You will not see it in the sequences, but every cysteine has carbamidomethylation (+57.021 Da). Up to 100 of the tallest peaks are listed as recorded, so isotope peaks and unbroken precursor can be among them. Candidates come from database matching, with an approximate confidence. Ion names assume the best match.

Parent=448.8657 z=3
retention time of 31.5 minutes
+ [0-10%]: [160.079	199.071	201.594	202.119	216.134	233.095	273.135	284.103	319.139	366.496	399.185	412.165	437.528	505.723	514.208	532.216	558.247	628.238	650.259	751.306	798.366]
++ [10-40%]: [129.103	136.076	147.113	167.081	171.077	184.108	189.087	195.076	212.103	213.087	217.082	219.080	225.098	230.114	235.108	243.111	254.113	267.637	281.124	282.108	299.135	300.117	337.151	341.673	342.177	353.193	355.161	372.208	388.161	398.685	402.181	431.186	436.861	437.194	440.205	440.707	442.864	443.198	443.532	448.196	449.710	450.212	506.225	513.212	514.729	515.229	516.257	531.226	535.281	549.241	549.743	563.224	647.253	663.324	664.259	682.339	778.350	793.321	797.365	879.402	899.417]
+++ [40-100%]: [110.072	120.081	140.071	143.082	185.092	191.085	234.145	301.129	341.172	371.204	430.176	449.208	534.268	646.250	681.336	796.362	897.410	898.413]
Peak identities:
m/z 147.113: y1 +K
m/z 234.145: y2 +S
m/z 371.204: y3 +H
m/z 534.268: y4 +Y
m/z 267.637: y4²⁺
m/z 681.336: y5 +F
m/z 341.172: y5²⁺
m/z 796.362: y6 +D
m/z 398.685: y6²⁺
m/z 897.410: y7 +T
m/z 514.729: y8²⁺ +M
m/z 558.247: y9²⁺ +S
m/z 230.114: b2 +QT
m/z 664.259: b6
m/z 129.103: y1-H2O
m/z 216.134: y2-H2O
m/z 353.193: y3-H2O
m/z 516.257: y4-H2O
m/z 663.324: y5-H2O
m/z 778.350: y6-H2O
m/z 879.402: y7-H2O
m/z 440.205: y7-H2O²⁺
m/z 505.723: y8-H2O²⁺
m/z 212.103: b2-H2O
m/z 213.087: b2-NH3
m/z 299.135: b3-H2O
m/z 300.117: b3-NH3
m/z 430.176: b4-H2O
m/z 531.226: b5-H2O
m/z 646.250: b6-H2O
m/z 793.321: b7-H2O
m/z 202.119: a2
m/z 442.864: p-H2O³⁺
m/z 171.077: internal TS-H2O
m/z 189.087: internal TS
m/z 191.085: internal SM-CO
m/z 199.071: internal TD-H2O
m/z 217.082: internal TD
m/z 219.080: internal SM
m/z 225.098: internal HS
m/z 233.095: internal MT
m/z 273.135: internal YH-CO
m/z 301.129: internal YH
m/z 388.161: internal YHS
m/z 448.196: internal FYH
m/z 563.224: internal DFYH
m/z 110.072: H immonium
m/z 120.081: F immonium
m/z 136.076: Y immonium
m/z 341.673: y5²⁺ M+1
m/z 372.208: y3 M+1
m/z 399.185: y6²⁺ M+1
m/z 440.707: y7-H2O²⁺ M+1
m/z 443.198: p-H2O³⁺ M+1
m/z 443.532: p-H2O³⁺ M+2
m/z 506.225: y8-H2O²⁺ M+1
m/z 515.229: y8²⁺ M+1
m/z 647.253: b6-H2O M+1
m/z 682.339: y5 M+1
m/z 797.365: y6 M+1
m/z 798.366: y6 M+2
m/z 898.413: y7 M+1
m/z 899.417: y7 M+2
First choice: QTSMTDFYHSK, 99%
PTMs: none | Chemical formula: C58H85N15O20S | Backbone bonds with an ion: 9 of 10 | From protein: Cyclin-dependent kinase inhibitor 1 (CDKN1A, P38936) | Organism: Homo sapiens | Precursor neutral mass: 1343.575 Da

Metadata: Organism: Homo sapiens. The enzyme used for digestion was trypsin. The peptide ions were fragmented by HCD.